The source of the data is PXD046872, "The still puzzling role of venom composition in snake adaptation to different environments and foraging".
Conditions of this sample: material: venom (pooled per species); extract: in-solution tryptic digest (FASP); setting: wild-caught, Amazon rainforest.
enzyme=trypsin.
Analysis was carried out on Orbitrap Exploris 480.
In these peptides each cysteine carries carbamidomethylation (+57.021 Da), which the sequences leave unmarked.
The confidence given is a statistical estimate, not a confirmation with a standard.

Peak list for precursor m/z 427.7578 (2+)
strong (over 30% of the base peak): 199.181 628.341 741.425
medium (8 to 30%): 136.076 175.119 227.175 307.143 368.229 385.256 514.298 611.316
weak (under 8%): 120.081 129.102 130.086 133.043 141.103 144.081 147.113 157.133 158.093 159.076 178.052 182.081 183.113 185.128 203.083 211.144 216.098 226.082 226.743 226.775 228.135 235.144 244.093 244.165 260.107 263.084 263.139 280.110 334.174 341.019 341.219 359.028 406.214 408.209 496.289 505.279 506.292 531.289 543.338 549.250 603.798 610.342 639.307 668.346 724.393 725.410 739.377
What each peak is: y1-NH3 at 158.09, y1 at 175.12, a2 at 199.18, internal-PL at 211.14, internal-NE-CO at 216.10, internal-NE-H2O at 226.08, b2 at 227.18, internal-LN at 228.14, internal-NE at 244.09, b3 at 341.22, y3-NH3 at 368.23, y3 at 385.26, y4-H2O at 496.29, y4 at 514.30, y5-NH3 at 611.32, y5 at 628.34, y6-NH3 at 724.39, y6 at 741.43
Peptide: ILNEPLR
Match probability: 0.50
Not ruled out: LLNEPLR (confidence 0.50)
I/L variants: identical fragment masses.
Measured neutral mass: 853.501 Da